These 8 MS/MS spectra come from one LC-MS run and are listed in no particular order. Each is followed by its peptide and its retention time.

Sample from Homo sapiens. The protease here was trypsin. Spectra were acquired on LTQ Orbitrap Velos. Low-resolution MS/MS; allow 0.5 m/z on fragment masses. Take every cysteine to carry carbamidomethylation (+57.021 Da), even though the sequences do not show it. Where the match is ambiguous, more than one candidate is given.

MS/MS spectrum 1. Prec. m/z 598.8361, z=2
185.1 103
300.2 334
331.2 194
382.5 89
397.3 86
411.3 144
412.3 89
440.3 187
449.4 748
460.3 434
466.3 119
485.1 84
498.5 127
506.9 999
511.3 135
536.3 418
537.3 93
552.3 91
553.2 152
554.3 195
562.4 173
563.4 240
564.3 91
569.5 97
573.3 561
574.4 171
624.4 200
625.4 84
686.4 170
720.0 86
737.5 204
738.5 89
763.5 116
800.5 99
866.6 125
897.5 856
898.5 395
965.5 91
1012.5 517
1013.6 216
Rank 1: LADPNLLEVGR
Confidence: 99%
Peak labels: 331.2 y3 | 460.3 y4 | 573.3 y5 | 686.4 y6 | 800.5 y7 | 897.5 y8 | 449.4 y8++ | 1012.5 y9 | 506.9 y9++ | 185.1 b2 | 300.2 b3 | 397.3 b4 | 511.3 b5 | 624.4 b6 | 737.5 b7 | 866.6 b8 | 965.5 b9 | 574.4 y5 iso1 | 625.4 b6 iso1 | 738.5 b7 iso1 | 898.5 y8 iso1 | 1013.6 y9 iso1
Elution time: 39.6 minutes

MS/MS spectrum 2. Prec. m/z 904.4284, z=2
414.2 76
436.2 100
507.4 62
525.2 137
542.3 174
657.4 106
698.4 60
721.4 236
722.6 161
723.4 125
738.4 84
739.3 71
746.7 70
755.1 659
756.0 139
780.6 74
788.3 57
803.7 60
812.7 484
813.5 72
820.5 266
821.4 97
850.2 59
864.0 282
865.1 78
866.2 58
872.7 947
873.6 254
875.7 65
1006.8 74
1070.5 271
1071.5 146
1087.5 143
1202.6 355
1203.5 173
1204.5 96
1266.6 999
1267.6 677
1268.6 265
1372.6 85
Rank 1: SPDNKPVWYGLDM[Oxidation]NR
Confidence: 99%
Peak labels: 436.2 y3 | 721.4 y6 | 1070.5 y8 | 1266.6 y10 | 755.1 y12++ | 812.7 y13++ | 414.2 b4 | 542.3 b5 | 738.4 b7 | 1087.5 b9 | 1372.6 b12 | 525.2 b5-NH3 | 1071.5 y8 iso1 | 1267.6 y10 iso1
Elution time: 37.1 minutes

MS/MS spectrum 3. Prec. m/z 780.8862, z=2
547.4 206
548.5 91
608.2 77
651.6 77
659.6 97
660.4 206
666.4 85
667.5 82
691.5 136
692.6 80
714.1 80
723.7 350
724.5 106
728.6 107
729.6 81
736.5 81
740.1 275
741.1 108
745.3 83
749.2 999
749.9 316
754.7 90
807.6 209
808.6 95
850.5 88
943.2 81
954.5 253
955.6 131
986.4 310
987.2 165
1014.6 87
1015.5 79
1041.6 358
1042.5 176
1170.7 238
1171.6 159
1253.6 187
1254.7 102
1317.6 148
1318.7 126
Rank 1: DKM[Oxidation]ESFFLGETLK
Confidence: 99%
Peak labels: 547.4 y5 | 660.4 y6 | 807.6 y7 | 954.5 y8 | 1041.6 y9 | 1170.7 y10 | 1317.6 y11 | 659.6 y11++ | 723.7 y12++ | 1014.6 b8 | 651.6 b11++ | 548.5 y5 iso1 | 808.6 y7 iso1 | 955.6 y8 iso1 | 1042.5 y9 iso1 | 1171.6 y10 iso1 | 1318.7 y11 iso1
Elution time: 42.7 minutes

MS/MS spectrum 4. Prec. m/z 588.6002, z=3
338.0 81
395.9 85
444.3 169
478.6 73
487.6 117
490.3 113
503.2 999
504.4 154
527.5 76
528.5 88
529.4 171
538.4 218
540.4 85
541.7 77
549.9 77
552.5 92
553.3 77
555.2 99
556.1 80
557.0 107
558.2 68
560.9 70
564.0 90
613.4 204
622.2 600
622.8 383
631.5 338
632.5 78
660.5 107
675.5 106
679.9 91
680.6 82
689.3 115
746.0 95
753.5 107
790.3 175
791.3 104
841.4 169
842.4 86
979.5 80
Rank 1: HIYNM[Oxidation]DPSTSVPCAR
Confidence: 99%
Peak labels: 503.2 y4 | 689.3 y6 | 444.3 b7++ | 538.4 b9++ | 631.5 b11++ | 679.9 b12++ | 529.4 b9-H2O++ | 622.2 b11-H2O++ | 395.9 y7++ or b6++ | 487.6 y9++ or b8++ | 790.3 b6 or y7 | 504.4 y4 iso1
Elution time: 26.3 minutes

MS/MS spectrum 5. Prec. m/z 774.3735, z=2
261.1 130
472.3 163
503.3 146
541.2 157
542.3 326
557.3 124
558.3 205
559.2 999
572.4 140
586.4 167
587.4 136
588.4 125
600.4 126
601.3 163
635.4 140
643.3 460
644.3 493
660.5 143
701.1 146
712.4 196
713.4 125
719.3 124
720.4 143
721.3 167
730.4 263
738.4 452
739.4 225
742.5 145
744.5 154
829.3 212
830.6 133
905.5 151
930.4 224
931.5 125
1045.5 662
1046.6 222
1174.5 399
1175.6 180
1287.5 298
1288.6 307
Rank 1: FLLEDTWTTFM[Oxidation]K
Confidence: 99%
Peak labels: 542.3 y4 | 643.3 y5 | 829.3 y6 | 930.4 y7 | 1045.5 y8 | 1174.5 y9 | 1287.5 y10 | 644.3 y10++ | 701.1 y11++ | 261.1 b2 | 503.3 b4 | 719.3 b6 | 905.5 b7 | 635.4 y10-H2O++ | 600.4 b5-H2O | 601.3 b5-NH3 | 931.5 y7 iso1 | 1046.6 y8 iso1 | 1175.6 y9 iso1
Elution time: 51.8 minutes

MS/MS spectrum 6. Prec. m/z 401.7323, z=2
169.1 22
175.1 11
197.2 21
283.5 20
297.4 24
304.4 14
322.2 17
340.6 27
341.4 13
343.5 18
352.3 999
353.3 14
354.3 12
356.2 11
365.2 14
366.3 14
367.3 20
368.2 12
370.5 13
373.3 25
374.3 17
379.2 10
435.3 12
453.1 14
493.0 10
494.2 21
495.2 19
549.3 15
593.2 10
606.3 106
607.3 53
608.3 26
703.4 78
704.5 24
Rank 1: VPGNLFR
Confidence: 99%
Peak labels: 606.3 y5 | 703.4 y6 | 352.3 y6++ | 197.2 b2 | 169.1 a2 | 607.3 y5 iso1 | 704.5 y6 iso1
Elution time: 33.5 minutes

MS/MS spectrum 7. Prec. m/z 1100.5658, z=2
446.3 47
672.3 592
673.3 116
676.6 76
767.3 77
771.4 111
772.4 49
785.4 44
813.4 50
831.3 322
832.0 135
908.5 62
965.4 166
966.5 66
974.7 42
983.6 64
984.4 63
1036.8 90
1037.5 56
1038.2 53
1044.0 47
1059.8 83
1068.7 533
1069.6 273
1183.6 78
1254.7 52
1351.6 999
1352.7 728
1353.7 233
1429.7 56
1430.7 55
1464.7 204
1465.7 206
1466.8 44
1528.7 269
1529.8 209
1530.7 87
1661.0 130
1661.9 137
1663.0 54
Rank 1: SFGM[Oxidation]TPVLPAFAGHVPEAVTR
Confidence: 99%
Peak labels: 446.3 y4 | 672.3 y6 | 771.4 y7 | 908.5 y8 | 965.4 y9 | 1183.6 y11 | 1254.7 y12 | 1351.6 y13 | 676.6 y13++ | 1464.7 y14 | 1661.0 y16 | 983.6 y19++ | 1429.7 b14 | 1528.7 b15 | 813.4 b16++ | 831.3 b8-H2O or y16++ | 673.3 y6 iso1 | 772.4 y7 iso1 | 966.5 y9 iso1 | 1352.7 y13 iso1 | 1430.7 b14 iso1 | 1465.7 y14 iso1 | 1529.8 b15 iso1 | 1661.9 y16 iso1
Elution time: 45.2 minutes

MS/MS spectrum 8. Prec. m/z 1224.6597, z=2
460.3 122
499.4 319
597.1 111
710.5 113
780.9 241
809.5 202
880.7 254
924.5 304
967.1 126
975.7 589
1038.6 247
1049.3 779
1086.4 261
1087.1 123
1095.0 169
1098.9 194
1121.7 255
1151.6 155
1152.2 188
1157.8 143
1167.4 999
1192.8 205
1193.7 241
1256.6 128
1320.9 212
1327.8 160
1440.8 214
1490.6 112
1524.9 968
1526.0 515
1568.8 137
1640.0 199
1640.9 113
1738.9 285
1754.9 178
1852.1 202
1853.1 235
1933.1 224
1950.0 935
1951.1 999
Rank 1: DHVFPVNDGFQALQGIIHSILK
Confidence: 99%
Peak labels: 460.3 y4 | 710.5 y6 | 880.7 y8 | 1121.7 y10 | 1192.8 y11 | 597.1 y11++ | 1320.9 y12 | 1524.9 y14 | 1640.0 y15 | 1950.0 y18 | 975.7 y18++ | 1049.3 y19++ | 1098.9 y20++ | 1167.4 y21++ | 499.4 b4 | 809.5 b7 | 924.5 b8 | 1256.6 b11 | 1327.8 b12 | 1440.8 b13 | 1568.8 b14 | 1738.9 b16 | 1852.1 b17 | 1038.6 b19++ | 1095.0 b20++ | 1151.6 b21++ | 1933.1 y18-NH3 | 1526.0 y14 iso1 | 1640.9 y15 iso1 | 1951.1 y18 iso1
Elution time: 65.8 minutes